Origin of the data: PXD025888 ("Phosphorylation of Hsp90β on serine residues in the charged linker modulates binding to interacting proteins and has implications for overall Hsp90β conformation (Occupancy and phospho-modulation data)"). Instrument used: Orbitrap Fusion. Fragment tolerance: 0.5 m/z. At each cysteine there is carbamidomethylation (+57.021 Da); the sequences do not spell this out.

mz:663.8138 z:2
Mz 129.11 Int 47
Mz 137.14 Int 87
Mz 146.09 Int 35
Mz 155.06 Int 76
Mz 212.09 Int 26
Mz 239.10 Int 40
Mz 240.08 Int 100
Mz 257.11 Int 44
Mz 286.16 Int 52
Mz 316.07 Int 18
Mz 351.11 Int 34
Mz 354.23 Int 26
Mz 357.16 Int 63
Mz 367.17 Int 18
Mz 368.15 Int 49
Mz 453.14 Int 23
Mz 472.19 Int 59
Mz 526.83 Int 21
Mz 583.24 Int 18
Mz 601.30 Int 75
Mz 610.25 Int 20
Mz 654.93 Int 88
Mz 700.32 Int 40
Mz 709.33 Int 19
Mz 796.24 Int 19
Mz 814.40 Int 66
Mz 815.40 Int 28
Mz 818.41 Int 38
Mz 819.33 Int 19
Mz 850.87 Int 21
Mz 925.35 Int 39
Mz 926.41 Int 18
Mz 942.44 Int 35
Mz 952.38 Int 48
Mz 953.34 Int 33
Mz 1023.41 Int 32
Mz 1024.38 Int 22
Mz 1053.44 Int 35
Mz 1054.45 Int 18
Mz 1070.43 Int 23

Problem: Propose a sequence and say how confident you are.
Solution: {"QQQQNVEDAMK[Label:13C(6)15N(2)]": 0.99}

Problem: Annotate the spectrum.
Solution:
137.14	y1-H2O
155.06	y1
239.10	b2-H2O
240.08	b2-NH3
257.11	b2
286.16	y2
357.16	y3 or a3
367.17	b3-H2O
368.15	b3-NH3
472.19	y4
526.83	y9-H2O++
583.24	y5-H2O
601.30	y5
610.25	b5-NH3
654.93	p-H2O++
700.32	y6
709.33	b6-NH3
814.40	y7
815.40	y7 isotope
942.44	y8
952.38	b8-H2O
953.34	b8-H2O isotope
1023.41	b9-H2O
1070.43	y9

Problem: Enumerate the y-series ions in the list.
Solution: y1, y2, y4, y5, y6, y7, y8 and y9.

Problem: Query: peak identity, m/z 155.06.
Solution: The peak at m/z 155.06 is y1: the last residue (K), charge 1+.